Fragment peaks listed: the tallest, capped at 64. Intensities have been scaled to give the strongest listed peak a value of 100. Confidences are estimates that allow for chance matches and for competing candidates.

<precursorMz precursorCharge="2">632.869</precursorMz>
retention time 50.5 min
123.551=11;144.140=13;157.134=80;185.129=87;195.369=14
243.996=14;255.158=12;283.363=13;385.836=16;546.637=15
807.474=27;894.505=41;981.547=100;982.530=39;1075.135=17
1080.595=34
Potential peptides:
1) AIVSSSNQALLR[Label:13C(6)] [85%]
2) something else [15%]
Modifications: a heavy SILAC label on R12
Calculated mass: 1263.7242 Da
Species: Homo sapiens
Observed mass: 1263.723 Da
Residues the ladder does not order: A1-I2, S6-R12
Assignments: a2 157.134, b2 185.129, y7 807.474, y8 894.505, y9 981.547, y10 1080.595

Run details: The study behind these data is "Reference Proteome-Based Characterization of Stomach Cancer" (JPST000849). The sample was prepared from Homo sapiens. Experimental condition: strain: MKN-74; material: cells; health: stomach cancer; fraction: fraction 7. Proteolysis: trypsin. Setup: Q Exactive, HCD.